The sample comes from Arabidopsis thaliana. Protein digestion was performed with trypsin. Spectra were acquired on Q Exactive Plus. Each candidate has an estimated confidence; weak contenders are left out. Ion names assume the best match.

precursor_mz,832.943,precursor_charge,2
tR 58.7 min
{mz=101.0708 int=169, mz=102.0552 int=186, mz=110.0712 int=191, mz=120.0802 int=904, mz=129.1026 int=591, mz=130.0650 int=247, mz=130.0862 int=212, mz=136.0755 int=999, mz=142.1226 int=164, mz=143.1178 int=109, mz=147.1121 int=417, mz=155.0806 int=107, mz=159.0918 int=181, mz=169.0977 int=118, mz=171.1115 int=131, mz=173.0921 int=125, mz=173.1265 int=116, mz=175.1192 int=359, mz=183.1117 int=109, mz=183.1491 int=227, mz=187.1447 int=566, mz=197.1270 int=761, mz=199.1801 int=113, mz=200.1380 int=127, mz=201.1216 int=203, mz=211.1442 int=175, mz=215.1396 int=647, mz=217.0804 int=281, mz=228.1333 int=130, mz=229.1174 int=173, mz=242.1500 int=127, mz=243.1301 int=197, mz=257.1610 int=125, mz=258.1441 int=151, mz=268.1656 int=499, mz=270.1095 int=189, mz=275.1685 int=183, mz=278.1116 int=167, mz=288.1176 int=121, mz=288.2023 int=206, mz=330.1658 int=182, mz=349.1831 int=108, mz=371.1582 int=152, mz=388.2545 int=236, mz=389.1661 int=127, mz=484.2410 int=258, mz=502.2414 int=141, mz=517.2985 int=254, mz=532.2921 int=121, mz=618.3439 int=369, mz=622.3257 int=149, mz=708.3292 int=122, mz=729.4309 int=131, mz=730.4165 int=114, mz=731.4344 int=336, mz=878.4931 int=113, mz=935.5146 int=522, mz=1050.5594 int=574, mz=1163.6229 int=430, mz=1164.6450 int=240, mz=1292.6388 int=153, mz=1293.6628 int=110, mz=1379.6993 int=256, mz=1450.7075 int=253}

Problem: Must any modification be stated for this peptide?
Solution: Negative.

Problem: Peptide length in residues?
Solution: The peptide is 15 residues long.

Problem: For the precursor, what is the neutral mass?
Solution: It comes to 1663.871 Da, via (m/z − 1.00728) × 2.

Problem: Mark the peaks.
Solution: 120.0802 imm(F) | 197.1270 b2-H2O+ | 215.1396 b2+ | 129.1026 y1-H2O+ | 187.1447 a2+ | 935.5146 y8+ | 268.1656 b3-H2O+ | 1163.6229 y10+ | 147.1121 y1+ | 618.3439 y5+ | 731.4344 y6+ | 217.0804 internal-SE | 484.2410 b5-H2O+ | 1379.6993 y12+ | 517.2985 y4+ | 388.2545 y3+ | 130.0862 y1-NH3+ | 201.1216 internal-LD-CO | 270.1095 internal-ASE-H2O | 102.0552 imm(E) | 275.1685 y2+ | 330.1658 internal-SEL | 229.1174 internal-LD | 101.0708 imm(Q) | 258.1441 y2-NH3+ | 502.2414 b5+ | 389.1661 internal-TASE | 242.1500 internal-LQ | 257.1610 y2-H2O+ | 173.0921 internal-TA | 288.1176 internal-ASE | 878.4931 y7+ | 155.0806 internal-TA-H2O

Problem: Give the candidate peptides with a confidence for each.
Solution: ITASELDGFLTELQK
Match probability: 0.99

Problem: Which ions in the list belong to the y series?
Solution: y1, y2, y3, y4, y5, y6, y7, y8, y10 and y12.

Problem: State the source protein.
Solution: 3-methyl-2-oxobutanoate hydroxymethyltransferase 1, mitochondrial (KPHMT1, O82357), residues 312 to 326; number of other genes with the same peptide: 2.